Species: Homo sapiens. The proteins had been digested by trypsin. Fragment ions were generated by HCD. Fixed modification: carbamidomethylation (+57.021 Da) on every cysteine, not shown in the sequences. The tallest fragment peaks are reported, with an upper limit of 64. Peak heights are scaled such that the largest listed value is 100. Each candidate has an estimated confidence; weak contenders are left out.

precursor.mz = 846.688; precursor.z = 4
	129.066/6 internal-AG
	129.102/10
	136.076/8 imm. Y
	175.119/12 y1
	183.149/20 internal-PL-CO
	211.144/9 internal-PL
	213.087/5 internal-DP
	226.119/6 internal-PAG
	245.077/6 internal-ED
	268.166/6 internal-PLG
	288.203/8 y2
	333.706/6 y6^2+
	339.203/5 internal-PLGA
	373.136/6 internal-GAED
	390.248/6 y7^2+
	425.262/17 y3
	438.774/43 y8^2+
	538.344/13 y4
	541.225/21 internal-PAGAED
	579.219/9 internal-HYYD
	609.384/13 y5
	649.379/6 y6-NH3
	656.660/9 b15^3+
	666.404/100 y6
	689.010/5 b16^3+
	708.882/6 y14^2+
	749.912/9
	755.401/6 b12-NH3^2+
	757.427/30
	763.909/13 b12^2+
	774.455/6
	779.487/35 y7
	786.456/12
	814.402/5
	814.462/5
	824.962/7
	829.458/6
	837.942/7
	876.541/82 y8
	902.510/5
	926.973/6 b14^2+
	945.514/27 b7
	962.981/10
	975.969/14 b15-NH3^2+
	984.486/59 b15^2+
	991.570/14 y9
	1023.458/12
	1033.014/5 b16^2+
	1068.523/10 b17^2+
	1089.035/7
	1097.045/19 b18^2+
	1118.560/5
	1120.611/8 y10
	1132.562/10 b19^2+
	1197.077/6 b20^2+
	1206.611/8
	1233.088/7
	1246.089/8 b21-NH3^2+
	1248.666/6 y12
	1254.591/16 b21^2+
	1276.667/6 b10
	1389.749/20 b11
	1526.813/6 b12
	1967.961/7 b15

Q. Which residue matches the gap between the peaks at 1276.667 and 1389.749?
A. The interval measures 113.082 and matches leucine or isoleucine (L/I), residue mass 113.084.

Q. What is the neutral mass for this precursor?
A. First m/z − 1.00728, then × 4: 3382.723 Da.

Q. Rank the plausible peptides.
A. [Carbamyl]-KFILREDPAYLHYYDPAGAEDPLGAIHLR
Confidence in the match: confident, 99%
Other contenders: none in contention

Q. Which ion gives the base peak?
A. Assignment for m/z 666.404: y6, i.e. the last 6 residues (GAIHLR), charge 1+.

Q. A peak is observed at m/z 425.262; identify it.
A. The peak at m/z 425.262 is the ion y3, which here means the last 3 residues (HLR), charge 1+.

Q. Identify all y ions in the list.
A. y1, y2, y3, y4, y5, y6, y7, y8, y9, y10, y12 and y14.